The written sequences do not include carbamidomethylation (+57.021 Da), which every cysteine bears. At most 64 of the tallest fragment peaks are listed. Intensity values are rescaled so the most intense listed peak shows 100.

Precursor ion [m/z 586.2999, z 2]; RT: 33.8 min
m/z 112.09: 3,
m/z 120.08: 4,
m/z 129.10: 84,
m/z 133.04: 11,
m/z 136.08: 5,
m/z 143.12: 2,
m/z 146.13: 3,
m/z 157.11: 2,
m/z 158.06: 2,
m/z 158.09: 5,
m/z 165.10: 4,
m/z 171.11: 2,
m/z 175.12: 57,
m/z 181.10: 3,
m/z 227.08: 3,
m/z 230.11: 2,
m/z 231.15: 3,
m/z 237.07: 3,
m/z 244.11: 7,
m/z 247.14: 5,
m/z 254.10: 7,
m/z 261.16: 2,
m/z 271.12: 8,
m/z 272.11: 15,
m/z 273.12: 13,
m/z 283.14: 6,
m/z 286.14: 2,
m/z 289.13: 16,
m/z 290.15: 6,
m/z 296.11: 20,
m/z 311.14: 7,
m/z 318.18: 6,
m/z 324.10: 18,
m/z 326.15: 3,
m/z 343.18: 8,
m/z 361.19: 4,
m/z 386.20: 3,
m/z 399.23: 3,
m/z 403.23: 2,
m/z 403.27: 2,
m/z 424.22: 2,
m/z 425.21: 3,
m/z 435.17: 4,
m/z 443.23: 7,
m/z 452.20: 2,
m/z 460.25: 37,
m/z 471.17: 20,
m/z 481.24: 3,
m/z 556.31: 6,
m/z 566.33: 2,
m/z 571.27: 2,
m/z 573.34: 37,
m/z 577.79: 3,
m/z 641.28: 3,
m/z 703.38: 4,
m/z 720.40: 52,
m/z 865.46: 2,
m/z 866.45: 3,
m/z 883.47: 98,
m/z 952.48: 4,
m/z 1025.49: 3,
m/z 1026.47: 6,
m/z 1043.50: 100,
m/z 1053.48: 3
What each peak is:
112.09 imm R-NH3
120.08 imm F
133.04 imm C(cam)
136.08 imm Y
143.12 int. LG-CO
157.11 y1-H2O
158.09 y1-NH3
171.11 int. LG
175.12 y1
261.16 int. FL
271.12 b2-H2O
272.11 b2-NH3
273.12 y2-NH3
283.14 int. YF-CO
286.14 int. GID
289.13 b2
290.15 y2
296.11 int. CY-CO
311.14 int. YF
318.18 int. FLG
324.10 int. CY
386.20 y3-NH3
399.23 int. LGID
403.23 y3
435.17 b3-NH3
443.23 y4-NH3
452.20 b3
460.25 y4
471.17 int. CYF
481.24 int. YFLG
556.31 y5-NH3
573.34 y5
577.79 p-NH3++
703.38 y6-NH3
720.40 y6
865.46 y7-H2O
866.45 y7-NH3
883.47 y7
1025.49 y8-H2O
1026.47 y8-NH3
1043.50 y8
First choice: KCYFLGIDR, 0.99
Elemental formula: C53H82N14O14S
Theoretical neutral mass: 1170.5856 Da
Mass error: -0.3 ppm
Share of listed intensity explained: 79%
Observed mass: 1170.585 Da

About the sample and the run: Sample details: run type: standard. Tandem mass spectra were obtained by HCD. Source: synthetic peptides.